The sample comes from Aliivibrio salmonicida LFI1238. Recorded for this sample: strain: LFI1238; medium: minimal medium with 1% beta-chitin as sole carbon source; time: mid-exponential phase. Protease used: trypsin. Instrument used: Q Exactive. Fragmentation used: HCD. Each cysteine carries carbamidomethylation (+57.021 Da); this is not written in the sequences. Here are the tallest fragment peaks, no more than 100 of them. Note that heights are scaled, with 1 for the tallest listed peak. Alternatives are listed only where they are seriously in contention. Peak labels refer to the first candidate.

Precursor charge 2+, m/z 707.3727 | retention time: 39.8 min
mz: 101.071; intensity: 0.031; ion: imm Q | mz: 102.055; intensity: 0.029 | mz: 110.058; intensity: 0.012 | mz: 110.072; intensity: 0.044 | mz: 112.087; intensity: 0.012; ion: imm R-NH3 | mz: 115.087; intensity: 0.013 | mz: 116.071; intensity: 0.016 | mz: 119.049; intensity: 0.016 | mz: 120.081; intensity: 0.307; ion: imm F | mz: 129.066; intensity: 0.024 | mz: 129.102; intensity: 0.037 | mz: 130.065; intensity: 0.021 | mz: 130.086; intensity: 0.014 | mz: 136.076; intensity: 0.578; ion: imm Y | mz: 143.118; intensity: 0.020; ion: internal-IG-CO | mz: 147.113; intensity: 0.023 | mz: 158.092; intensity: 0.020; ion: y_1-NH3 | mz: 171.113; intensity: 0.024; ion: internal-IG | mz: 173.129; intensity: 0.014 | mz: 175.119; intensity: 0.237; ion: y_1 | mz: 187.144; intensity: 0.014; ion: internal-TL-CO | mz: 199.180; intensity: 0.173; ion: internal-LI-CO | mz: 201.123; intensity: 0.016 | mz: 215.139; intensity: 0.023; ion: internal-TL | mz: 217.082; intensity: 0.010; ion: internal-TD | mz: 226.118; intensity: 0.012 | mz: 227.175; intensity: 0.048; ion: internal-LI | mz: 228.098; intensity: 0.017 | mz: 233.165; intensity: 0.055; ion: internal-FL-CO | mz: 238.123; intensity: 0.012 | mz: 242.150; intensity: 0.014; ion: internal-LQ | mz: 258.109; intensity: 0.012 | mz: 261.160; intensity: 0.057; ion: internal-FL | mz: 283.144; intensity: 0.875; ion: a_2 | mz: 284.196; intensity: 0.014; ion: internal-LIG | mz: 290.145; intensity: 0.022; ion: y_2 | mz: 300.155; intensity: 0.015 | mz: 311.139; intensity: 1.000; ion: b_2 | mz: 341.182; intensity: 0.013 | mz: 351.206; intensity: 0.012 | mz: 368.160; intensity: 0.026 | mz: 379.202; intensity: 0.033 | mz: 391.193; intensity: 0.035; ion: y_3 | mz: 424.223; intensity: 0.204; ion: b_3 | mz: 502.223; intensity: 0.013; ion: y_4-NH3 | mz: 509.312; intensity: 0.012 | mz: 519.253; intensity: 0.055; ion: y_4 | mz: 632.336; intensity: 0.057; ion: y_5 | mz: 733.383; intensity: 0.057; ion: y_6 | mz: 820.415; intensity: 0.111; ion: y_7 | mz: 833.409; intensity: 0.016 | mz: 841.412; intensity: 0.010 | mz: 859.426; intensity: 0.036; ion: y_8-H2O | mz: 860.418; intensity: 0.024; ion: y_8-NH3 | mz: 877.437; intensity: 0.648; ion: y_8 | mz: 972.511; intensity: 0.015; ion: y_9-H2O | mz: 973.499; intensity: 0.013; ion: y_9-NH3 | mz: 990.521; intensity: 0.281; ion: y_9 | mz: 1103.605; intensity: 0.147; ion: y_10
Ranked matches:
- YFLIGSTLQTDR (0.99)
Modifications: none | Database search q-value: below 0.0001 | Observed mass: 1412.731 Da | Order not fixed by the main ion series: Y1-F2